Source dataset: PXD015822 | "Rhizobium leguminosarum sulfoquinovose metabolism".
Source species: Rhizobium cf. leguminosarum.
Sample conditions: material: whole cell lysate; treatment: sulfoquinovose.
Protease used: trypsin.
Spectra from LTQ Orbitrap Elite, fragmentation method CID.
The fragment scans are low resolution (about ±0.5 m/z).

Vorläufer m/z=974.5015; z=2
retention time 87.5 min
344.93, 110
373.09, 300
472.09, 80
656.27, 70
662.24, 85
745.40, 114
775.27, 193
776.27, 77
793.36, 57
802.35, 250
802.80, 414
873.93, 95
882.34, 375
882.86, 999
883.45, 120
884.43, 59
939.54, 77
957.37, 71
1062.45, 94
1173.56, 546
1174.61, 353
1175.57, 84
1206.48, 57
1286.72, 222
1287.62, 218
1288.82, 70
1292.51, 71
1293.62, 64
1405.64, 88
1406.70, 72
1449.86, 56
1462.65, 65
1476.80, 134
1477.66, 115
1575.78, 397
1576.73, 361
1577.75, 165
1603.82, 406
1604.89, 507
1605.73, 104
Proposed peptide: AIC(+57.02)PGYIGTEMVLAVPEK
Probability correct: 99%
Alternatives: none in contention
Modified residues: carbamidomethylation on C3
Mass error: +2.0 ppm
Explained intensity: 73%
Order not fixed by the main ion series: A1-I2, P4-G5, G8-E10, M11-V12, P16-K18
Peak identities:
mz,ion
344.93,b3
373.09,y3
472.09,y4
656.27,y6
662.24,b6
775.27,b7
776.27,b7 isotope
793.36,y15-18(2+)
802.80,y15(2+)
873.93,y16-18(2+) or y16-17(2+)
882.86,y16(2+)
1062.45,b10
1173.56,y11
1174.61,y11 isotope
1286.72,y12
1287.62,y12 isotope
1292.51,b12
1293.62,b12 isotope
1405.64,b13
1406.70,b13 isotope
1449.86,y13
1476.80,b14
1477.66,b14 isotope
1575.78,b15
1576.73,b15 isotope
1603.82,y15